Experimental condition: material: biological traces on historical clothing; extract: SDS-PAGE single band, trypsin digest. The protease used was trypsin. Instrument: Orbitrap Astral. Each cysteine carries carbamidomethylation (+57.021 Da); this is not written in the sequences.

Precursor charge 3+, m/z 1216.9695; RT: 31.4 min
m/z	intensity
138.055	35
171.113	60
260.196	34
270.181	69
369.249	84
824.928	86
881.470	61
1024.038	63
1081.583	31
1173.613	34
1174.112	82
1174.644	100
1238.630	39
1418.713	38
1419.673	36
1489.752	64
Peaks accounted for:
| m/z | ion |
|---|---|
| 260.196 | y(2) |
| 1174.644 | y(11) |
| 1418.713 | y(13) |
| 1489.752 | y(14) |
| 171.113 | b(2) |
| 270.181 | b(3) |
| 369.249 | b(4) |
| 824.928 | b(15)++ |
| 881.470 | b(16)++ |
| 1024.038 | b(19)++ |
| 1173.613 | b(22)++ |
| 1174.112 | b(22)++ iso1 |
Candidate: AVVVLDENDKVLHSELVGEIADEPNYDAALAVLK (confidence 0.90)
Modified residues: none | Calculated monoisotopic mass: 3647.8934 Da | Error: -1.8 ppm | Observed mass: 3647.887 Da | Stretches of unproven order: A1-V2, L5-E15, V17-E19, P24-V32, L33-K34